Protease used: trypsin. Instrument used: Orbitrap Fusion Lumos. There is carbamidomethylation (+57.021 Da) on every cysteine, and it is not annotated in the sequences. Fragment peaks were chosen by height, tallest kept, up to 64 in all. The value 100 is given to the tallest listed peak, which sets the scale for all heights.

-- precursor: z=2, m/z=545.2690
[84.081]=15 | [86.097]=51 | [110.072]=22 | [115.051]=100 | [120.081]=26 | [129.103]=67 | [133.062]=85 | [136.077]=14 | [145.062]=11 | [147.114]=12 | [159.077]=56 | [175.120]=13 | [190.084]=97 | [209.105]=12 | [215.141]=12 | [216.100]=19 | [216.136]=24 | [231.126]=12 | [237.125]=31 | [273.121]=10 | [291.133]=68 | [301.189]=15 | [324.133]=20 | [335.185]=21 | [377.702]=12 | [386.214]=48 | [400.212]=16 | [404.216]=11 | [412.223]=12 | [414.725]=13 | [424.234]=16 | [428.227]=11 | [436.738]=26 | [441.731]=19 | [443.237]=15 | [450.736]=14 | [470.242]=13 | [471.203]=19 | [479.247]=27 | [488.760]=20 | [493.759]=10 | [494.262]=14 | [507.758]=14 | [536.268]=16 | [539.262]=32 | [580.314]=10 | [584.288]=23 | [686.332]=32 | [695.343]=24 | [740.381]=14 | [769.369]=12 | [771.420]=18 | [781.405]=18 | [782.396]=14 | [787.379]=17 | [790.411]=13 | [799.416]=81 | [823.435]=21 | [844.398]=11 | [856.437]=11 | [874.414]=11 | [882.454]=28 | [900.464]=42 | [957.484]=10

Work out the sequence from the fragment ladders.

The 2+ precursor ion, m/z 545.2690, has neutral mass 1088.523 Da.

From the C-terminus, the y series, with water plus one proton (19.018) as its origin:
y ion 133.062: +114.044 = perhaps N, or G + G
y ion 190.084: +57.022 = G
y ion 291.133: +101.049 = T
y ion 404.216: +113.083 = L/I
y ion 874.414: +470.198 = unidentified residues
How far from the last y ion to MH+? 215.12 = a mass that would fit K + S

Starting from a proton (1.007), the b series reads from the N-terminus:
b2 216.136: +215.129 = a mass that would fit K + S
b4 424.234: +208.098 = a mass that would fit A + H
b5 539.262: +115.028 = D
b6 686.332: +147.070 = F
b7 799.416: +113.084 = L/I
b8 900.464: +101.048 = T
b9 957.484: +57.020 = G
(MH+ - H2O) less the final b ion: 114.04 = perhaps N, or G + G

Partial sequence: <215.129><208.098>DFLTG<114.044>. Read L as L or I.

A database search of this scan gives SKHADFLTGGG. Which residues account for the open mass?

Gap 215.129 -> SK (215.127)
Gap 208.098 -> HA (208.096)
Gap 114.044 -> GG (114.043)
The peptide's calculated mass is 1088.525 Da.

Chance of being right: 99%
Explained peaks: 84.08 [K-NH3 immonium] | 86.10 [L/I immonium] | 110.07 [H immonium] | 115.05 [y2-H2O] | 120.08 [F immonium] | 133.06 [y2] | 159.08 [int. TG] | 190.08 [y3] | 209.11 [int. HA] | 215.14 [int. LT] | 216.10 [int. TGG] | 216.14 [b2] | 273.12 [y4-H2O] | 291.13 [y4] | 324.13 [int. HAD] | 335.19 [b3-H2O] | 400.21 [b7++] | 404.22 [y5] | 424.23 [b4] | 441.73 [b8-H2O++] | 450.74 [b8++] | 470.24 [b9-H2O++] | 471.20 [int. HADF] | 479.25 [b9++] | 507.76 [b10++] | 536.27 [prec-H2O++] | 539.26 [b5] | 686.33 [b6] | 771.42 [a7] | 781.41 [b7-H2O] | 782.40 [b7-NH3] | 799.42 [b7] | 874.41 [y9] | 882.45 [b8-H2O] | 900.46 [b8] | 957.48 [b9]